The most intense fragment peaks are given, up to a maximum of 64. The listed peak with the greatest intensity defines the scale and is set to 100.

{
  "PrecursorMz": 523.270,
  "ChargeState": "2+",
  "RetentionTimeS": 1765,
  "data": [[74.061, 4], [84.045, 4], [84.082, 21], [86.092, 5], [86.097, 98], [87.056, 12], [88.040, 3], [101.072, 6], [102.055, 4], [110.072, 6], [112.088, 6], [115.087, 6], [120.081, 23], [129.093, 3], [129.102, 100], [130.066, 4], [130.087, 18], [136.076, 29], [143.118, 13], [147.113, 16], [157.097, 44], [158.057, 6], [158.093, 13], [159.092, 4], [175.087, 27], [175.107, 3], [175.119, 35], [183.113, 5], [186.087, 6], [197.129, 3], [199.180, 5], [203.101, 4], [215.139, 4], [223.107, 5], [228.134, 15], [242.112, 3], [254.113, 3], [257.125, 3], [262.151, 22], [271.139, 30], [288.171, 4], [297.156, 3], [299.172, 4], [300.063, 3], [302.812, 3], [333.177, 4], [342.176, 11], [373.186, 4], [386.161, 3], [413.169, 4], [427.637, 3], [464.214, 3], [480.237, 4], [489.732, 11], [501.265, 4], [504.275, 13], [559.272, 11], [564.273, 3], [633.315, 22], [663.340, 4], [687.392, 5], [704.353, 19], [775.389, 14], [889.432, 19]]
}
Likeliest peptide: [Carbamyl]-INAAEIESR (prob. 99%)
Chemical formula: C42H72N14O17 | Share of listed intensity explained: 60% | Residues whose order the peaks leave open: I6-E7
Ions assigned: 175.119 (y1), 262.151 (y2), 504.275 (y4), 633.315 (y5), 704.353 (y6), 775.389 (y7), 889.432 (y8), 157.097 (b1), 271.139 (b2), 342.176 (b3), 158.093 (y1-NH3), 373.186 (y3-H2O), 254.113 (b2-NH3), 129.102 (a1), 186.087 (int. NA), 257.125 (int. NAA), 84.045 (E-H2O immonium), 86.097 (L/I immonium), 87.056 (N immonium), 102.055 (E immonium), 112.088 (R-NH3 immonium)

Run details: The sample is from Homo sapiens. Sample details: material: lung tissue; clinical group: lung squamous cell carcinoma tumor; method: label-free LC-MS/MS, Q Exactive, basic reversed-phase fractionation; fraction: bRPLC fraction 10. The digest was prepared with trypsin. Note that fragmentation was by HCD.